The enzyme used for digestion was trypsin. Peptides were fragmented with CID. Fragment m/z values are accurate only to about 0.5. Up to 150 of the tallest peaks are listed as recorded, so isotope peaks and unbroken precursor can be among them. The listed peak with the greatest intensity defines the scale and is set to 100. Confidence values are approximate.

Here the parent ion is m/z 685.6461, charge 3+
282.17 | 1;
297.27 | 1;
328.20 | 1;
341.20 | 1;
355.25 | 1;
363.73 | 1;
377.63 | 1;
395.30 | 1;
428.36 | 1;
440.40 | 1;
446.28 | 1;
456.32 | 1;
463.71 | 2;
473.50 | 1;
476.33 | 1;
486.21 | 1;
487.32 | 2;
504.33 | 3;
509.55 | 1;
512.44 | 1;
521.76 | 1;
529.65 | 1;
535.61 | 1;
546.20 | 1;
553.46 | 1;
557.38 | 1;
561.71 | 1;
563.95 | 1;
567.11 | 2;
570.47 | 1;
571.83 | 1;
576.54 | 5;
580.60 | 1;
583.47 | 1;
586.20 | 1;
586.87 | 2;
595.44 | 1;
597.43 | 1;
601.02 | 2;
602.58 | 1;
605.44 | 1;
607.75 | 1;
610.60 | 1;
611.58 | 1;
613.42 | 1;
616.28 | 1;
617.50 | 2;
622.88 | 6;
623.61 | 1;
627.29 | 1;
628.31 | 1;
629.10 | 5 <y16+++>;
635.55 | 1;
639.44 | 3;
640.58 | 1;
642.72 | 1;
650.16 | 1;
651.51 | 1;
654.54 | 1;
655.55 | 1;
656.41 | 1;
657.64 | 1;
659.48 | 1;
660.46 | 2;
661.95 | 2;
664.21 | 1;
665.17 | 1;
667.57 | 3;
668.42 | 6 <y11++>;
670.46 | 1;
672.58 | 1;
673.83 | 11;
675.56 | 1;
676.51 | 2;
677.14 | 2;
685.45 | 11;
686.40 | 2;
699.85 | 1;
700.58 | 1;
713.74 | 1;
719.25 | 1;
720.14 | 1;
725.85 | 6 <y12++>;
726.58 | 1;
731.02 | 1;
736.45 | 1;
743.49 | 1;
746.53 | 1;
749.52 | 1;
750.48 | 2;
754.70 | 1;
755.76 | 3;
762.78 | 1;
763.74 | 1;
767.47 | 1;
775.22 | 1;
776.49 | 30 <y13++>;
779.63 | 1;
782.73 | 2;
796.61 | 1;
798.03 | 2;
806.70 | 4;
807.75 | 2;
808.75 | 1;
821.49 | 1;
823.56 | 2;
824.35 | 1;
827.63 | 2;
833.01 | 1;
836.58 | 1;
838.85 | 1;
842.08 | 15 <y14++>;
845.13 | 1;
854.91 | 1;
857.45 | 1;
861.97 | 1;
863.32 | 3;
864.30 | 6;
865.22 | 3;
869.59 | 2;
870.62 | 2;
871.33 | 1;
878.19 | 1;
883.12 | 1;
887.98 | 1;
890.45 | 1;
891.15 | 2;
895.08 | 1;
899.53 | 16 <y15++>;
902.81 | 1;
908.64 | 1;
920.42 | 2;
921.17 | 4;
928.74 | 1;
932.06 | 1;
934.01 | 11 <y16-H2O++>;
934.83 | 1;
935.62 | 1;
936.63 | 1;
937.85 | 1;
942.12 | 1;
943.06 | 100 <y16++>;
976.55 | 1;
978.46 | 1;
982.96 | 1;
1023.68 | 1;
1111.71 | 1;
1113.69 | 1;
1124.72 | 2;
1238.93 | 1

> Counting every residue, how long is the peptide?
Residues: 18.

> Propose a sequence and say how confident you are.
GISDMTDYFVVTHGNNER, 99%

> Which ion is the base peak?
The ion y16++ gives the peak at m/z 943.06; it corresponds to the last 16 residues (SDMTDYFVVTHGNNER), charge 2+.

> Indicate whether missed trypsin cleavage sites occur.
The peptide contains none.

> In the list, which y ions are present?
y11, y12, y13, y14, y15 and y16.